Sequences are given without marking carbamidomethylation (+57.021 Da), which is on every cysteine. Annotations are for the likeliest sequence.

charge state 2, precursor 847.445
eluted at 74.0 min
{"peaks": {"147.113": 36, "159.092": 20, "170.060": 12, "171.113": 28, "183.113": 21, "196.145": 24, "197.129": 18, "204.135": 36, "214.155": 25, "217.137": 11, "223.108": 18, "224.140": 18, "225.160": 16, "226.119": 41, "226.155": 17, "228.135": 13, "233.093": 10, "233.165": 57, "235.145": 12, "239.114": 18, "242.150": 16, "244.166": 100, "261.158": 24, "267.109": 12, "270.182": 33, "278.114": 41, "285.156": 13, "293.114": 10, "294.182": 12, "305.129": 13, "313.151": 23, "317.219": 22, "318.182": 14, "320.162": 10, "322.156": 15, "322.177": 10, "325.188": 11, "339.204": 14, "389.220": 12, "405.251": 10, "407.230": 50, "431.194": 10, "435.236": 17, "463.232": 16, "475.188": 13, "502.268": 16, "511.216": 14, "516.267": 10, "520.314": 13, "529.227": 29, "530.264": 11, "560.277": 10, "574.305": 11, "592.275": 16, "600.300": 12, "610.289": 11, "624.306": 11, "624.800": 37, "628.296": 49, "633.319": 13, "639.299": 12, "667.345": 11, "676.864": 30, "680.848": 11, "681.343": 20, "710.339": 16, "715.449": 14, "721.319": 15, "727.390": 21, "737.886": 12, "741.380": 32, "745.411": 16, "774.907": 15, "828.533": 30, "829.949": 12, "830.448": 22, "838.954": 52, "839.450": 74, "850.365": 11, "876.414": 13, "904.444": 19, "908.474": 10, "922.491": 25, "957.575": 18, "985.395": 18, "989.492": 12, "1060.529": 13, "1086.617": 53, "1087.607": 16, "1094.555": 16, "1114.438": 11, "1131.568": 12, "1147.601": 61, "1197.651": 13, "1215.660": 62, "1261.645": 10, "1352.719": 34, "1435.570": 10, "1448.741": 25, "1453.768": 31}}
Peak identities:
* 244.166 = y2
* 1147.601 = y10
* 407.230 = y3
* 147.113 = y1
* 270.182 = b3
* 171.113 = b2
* 922.491 = y8
* 226.155 = y2-H2O
* 520.314 = y4
* 389.220 = y3-H2O
* 574.305 = y10++
* 530.264 = b5-NH3
* 1261.645 = y11
Assignment: IGVYNPQSSEVIYPK (very strong)
Formula: C78H120N18O24; Matched intensity: 19%; Cleavages seen: 9 of 14; Protein match: Uncharacterized protein (HMPREF0397_0060, D5RA25); Organism: Fusobacterium nucleatum; Residues the ladder does not order: I1-G2, P6-Q7, S8-V11
Looks chimeric with: QLTHEEEIREILGK, 2+, precursor 847.95. Ions: y2 204.135, b2 242.150, y3 317.219, y6 715.449, y7 828.533, y8 957.575, y9 1086.617, y10 1215.660, y11 1352.719, y12 1453.768

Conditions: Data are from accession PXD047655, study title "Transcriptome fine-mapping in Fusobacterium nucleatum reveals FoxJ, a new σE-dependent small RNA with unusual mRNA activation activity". This one is from Fusobacterium nucleatum subsp. nucleatum ATCC 23726. Experimental condition: strain: ATCC 23726; material: cells; genome: NZ_CP028109.1. Enzyme used for proteolysis: trypsin. Which instrument and fragmentation? Orbitrap Fusion and HCD.